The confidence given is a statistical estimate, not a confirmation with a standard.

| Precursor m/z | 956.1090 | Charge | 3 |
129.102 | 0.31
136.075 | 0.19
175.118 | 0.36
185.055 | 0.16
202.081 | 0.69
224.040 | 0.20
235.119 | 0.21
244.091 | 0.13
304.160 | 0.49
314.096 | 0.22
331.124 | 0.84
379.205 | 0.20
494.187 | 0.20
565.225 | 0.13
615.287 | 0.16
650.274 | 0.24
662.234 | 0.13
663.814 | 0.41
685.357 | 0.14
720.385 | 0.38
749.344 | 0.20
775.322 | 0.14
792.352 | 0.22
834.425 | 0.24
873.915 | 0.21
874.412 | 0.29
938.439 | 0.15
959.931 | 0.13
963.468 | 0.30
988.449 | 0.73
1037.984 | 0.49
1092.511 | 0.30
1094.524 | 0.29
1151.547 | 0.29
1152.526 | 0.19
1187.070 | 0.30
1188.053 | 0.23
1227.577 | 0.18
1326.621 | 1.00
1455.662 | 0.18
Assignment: SNEYANLVGGDKYEPHEENPMLGFR [99%]
Modifications: none
Precursor mass error: +0.8 ppm
Bonds covered: 18 of 24
Measured neutral mass: 2865.305 Da
Stretches of unproven order: S1-N2, G10-D11, K12-Y13, P20-L22, G23-F24
What each peak is:
ion	m/z
Y immonium	136.075
y1	175.118
b2-17	185.055
b2	202.081
internal-PH	235.119
internal-NE	244.091
b3-17	314.096
b3	331.124
y3	379.205
b4	494.187
b5	565.225
y10(2+)	615.287
b6-17	662.234
y11(2+)	663.814
y6	720.385
b7-17	775.322
b7	792.352
y7	834.425
y14(2+)	873.915
y14(2+) iso1	874.412
y16(2+)	959.931
y8	963.468
y17(2+)	988.449
y18(2+)	1037.984
y9	1092.511
y19(2+)	1094.524
y20(2+)	1151.547
y21(2+)	1187.070
y11	1326.621
y12	1455.662

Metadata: The enzyme used for digestion was trypsin. Instrument for these spectra: Q Exactive HF.